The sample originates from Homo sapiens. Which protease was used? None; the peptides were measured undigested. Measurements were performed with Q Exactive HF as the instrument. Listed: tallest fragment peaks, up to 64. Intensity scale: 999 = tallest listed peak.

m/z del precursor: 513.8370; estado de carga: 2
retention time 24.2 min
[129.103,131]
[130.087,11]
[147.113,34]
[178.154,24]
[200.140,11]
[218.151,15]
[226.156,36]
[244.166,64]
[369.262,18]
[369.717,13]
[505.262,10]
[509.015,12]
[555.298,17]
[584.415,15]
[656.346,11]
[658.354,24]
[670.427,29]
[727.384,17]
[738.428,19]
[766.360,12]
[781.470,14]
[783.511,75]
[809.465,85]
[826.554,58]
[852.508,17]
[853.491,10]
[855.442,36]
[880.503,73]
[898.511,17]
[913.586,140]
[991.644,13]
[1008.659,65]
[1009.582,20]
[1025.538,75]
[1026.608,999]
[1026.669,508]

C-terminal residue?
Lysine (K).

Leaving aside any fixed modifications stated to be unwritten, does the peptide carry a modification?
No modification to report.

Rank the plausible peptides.
ISNKKVLPK
P(correct): 0.99

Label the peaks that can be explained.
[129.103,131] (y1-H2O)
[130.087,11] (y1-NH3)
[147.113,34] (y1)
[178.154,24] (unknown)
[200.140,11] (unknown)
[218.151,15] (unknown)
[226.156,36] (y2-H2O)
[244.166,64] (y2)
[369.262,18] (unknown)
[369.717,13] (unknown)
[505.262,10] (unknown)
[509.015,12] (unknown)
[555.298,17] (unknown)
[584.415,15] (y5)
[656.346,11] (unknown)
[658.354,24] (unknown)
[670.427,29] (b6)
[727.384,17] (unknown)
[738.428,19] (unknown)
[766.360,12] (unknown)
[781.470,14] (unknown)
[783.511,75] (b7)
[809.465,85] (unknown)
[826.554,58] (y7)
[852.508,17] (unknown)
[853.491,10] (unknown)
[855.442,36] (unknown)
[880.503,73] (unknown)
[898.511,17] (unknown)
[913.586,140] (y8)
[991.644,13] (unknown)
[1008.659,65] (unknown)
[1009.582,20] (unknown)
[1025.538,75] (unknown)
[1026.608,999] (unknown)
[1026.669,508] (precursor)

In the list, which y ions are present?
y1, y2, y5, y7 and y8.